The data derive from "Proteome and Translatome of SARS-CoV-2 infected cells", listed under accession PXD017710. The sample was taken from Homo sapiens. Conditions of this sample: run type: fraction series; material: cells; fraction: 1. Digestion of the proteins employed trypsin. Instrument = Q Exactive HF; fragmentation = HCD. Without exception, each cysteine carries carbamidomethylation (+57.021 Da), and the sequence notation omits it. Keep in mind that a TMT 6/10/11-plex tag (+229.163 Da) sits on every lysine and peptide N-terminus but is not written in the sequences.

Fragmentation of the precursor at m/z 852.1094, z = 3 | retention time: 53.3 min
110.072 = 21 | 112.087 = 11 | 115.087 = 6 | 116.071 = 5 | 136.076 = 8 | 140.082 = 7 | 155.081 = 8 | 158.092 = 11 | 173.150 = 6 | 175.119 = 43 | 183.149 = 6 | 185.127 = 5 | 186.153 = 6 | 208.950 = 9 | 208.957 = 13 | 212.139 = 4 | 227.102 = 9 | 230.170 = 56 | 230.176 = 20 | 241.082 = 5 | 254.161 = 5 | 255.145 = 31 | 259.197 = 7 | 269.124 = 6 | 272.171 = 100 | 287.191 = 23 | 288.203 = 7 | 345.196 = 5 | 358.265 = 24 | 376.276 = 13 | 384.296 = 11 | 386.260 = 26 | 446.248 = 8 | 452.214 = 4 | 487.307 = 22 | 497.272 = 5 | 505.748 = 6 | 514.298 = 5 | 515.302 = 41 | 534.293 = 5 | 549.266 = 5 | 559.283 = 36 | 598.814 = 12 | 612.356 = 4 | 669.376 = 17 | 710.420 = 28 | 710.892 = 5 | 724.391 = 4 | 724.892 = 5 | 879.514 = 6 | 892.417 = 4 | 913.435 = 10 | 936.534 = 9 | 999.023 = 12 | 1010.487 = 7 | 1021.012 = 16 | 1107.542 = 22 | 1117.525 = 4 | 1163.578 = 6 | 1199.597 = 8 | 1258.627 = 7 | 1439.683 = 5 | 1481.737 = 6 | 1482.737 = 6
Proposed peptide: GVEPGPLGPEERPPPAADASEPR 0.99
PTMs: only the fixed ones
Chemical formula: C108[13C]4H177N30[15N]O37
Monoisotopic mass: 2553.3026 Da
Share of listed intensity explained: 64%
Bonds covered: 13 of 22
Protein: Histone-lysine N-methyltransferase 2D (KMT2D, O14686)
Location: 3088-3110
Fragment assignments: {"272.171": "y2", "230.170": "whole tag", "175.119": "y1", "515.302": "b3", "559.283": "y5", "255.145": "y2-NH3", "386.260": "b2", "358.265": "a2", "287.191": "b1", "1107.542": "y11", "487.307": "a3", "669.376": "b5", "158.092": "y1-NH3", "112.087": "immonium R-NH3", "913.435": "y9", "936.534": "b8", "227.102": "int. EP", "155.081": "int. PG", "1010.487": "y10", "259.197": "a1", "879.514": "b7", "505.748": "y10 2+", "549.266": "int. PPPAAD", "724.892": "b12 2+ isotope", "254.161": "y2-H2O", "612.356": "b4", "724.391": "b12 2+", "452.214": "int. PPAAD"}